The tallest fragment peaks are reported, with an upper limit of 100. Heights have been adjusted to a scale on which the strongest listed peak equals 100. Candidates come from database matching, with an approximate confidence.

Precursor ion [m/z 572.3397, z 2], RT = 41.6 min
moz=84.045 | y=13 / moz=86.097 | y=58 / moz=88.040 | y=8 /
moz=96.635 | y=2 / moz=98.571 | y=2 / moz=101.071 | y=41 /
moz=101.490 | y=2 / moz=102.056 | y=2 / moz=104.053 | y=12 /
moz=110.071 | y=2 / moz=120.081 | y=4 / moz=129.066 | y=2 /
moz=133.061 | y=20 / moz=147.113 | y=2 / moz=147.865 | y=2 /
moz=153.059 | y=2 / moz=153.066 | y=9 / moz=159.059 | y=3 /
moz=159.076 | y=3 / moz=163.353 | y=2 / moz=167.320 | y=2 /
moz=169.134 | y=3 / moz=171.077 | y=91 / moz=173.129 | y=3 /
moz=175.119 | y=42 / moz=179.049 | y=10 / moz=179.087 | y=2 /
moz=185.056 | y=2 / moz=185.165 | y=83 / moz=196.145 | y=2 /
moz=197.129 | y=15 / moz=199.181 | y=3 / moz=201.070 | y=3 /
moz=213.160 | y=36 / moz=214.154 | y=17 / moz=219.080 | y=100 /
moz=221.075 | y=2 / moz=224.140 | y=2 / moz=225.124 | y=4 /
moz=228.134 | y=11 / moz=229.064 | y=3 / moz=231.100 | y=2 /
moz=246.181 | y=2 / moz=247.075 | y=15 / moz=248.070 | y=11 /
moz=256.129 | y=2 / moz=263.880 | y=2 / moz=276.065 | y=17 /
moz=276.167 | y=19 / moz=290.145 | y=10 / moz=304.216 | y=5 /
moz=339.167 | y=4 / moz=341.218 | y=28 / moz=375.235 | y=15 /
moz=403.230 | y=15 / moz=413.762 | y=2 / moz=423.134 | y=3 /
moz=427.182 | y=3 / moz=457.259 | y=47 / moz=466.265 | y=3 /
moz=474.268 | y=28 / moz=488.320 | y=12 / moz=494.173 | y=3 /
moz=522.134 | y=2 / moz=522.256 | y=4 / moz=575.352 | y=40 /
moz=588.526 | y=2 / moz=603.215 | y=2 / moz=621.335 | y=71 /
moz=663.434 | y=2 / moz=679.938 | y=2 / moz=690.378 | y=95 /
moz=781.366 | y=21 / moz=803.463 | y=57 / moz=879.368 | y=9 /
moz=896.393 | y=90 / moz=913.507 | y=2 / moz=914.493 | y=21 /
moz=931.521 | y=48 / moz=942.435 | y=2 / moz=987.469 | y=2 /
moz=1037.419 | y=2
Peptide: LVQLN[+0.9840]SLVTR
Certainty: 0.99
Modified residues: deamidation on N5
Theoretical neutral mass: 1142.6659 Da
Precursor error: -0.9 ppm
Intensity explained: 50%
Precursor neutral mass: 1142.665 Da
Residues whose order the peaks leave open: L1-V2
Peak assignments: y6 690.38; a2 185.17; imm. L/I 86.10; y7 803.46; y8 931.52; y8-H2O²⁺ 457.26; y1 175.12; imm. Q 101.07; y5 575.35; b2 213.16; b3 341.22; y8-NH3 914.49; y2 276.17; y3 375.24; imm. Q-NH3 84.05; y4 488.32; internal-VQ 228.13; y8²⁺ 466.27; y8-H2O 913.51

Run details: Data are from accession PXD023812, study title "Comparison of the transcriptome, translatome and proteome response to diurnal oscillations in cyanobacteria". Source species: Synechocystis sp. PCC 6803 substr. GT-I. Bead-beating lysis in 8 M urea/TEAB, DTT/CAA reduction-alkylation, Lys-C then trypsin digestion, C18 Sep-Pak cleanup; nanoLC on 50 cm C18 column, 90 min gradient, Q Exactive HF data-dependent Top 8 acquisition. Sample conditions: strain: PCC 6803 substrain GT-I; material: cells; medium: BG-11; setting: turbidostat photobioreactor, artificial day-night light regime, 7% CO2. For digestion, trypsin was used. Instrument used: Q Exactive HF. Fragmentation used: HCD.